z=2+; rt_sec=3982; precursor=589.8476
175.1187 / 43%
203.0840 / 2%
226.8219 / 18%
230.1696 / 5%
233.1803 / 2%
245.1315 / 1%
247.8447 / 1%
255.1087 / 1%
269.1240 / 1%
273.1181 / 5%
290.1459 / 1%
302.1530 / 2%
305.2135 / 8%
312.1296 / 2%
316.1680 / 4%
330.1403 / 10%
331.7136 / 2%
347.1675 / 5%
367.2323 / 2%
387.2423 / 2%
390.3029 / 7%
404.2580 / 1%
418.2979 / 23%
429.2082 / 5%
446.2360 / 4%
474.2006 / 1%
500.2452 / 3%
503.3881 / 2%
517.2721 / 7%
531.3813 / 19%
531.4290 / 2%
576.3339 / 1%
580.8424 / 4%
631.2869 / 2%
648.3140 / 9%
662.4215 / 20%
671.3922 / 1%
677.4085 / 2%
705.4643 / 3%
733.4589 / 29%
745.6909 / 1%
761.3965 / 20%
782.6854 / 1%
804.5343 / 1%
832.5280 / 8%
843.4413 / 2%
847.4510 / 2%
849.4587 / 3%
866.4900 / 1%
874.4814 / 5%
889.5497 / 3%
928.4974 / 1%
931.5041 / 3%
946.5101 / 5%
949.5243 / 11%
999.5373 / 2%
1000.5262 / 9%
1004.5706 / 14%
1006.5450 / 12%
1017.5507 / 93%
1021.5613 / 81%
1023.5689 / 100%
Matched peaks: 175.12 (y1) | 290.15 (y2) | 347.17 (y3) | 446.24 (y4) | 517.27 (y5) | 648.31 (y6) | 761.40 (y7) | 418.30 (b1) | 531.38 (b2) | 662.42 (b3) | 733.46 (b4) | 832.53 (b5) | 889.55 (b6) | 1004.57 (b7) | 273.12 (y2-17) | 330.14 (y3-17) | 429.21 (y4-17) | 500.25 (y5-17) | 631.29 (y6-17) | 390.30 (a1) | 503.39 (a2) | 705.46 (a4) | 804.53 (a5) | 580.84 (precursor-18^2) | 302.15 (int. MAV) | 316.17 (int. IMA) | 305.21 (cleaved tag)
ID: (tmtpro)-LIMAVGDR
Assignment confidence: 0.99
Mods: a TMTpro tag on the N-terminus
Formula: C45[13C]7H92N12[15N]2O14S
Calculated mass: 1177.6814 Da
Mass error: -0.6 ppm
Cleavages seen: 7 of 7
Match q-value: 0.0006
Source protein: Uncharacterized protein (Bd2212, Q6ML11)
Position in protein: 456-463
Organism: Bdellovibrio bacteriovorus
Measured neutral mass: 1177.681 Da
Order taken from the database: none

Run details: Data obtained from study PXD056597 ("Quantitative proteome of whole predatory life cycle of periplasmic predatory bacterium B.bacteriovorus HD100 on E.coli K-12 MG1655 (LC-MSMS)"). Biological source: Bdellovibrio bacteriovorus HD100. The sample: strain: HD100 and K-12 MG1655; material: cell pellet; genotype: wild type; medium: Ca/HEPES buffer. Digest: trypsin. The mass spectrometer was Orbitrap Fusion Lumos.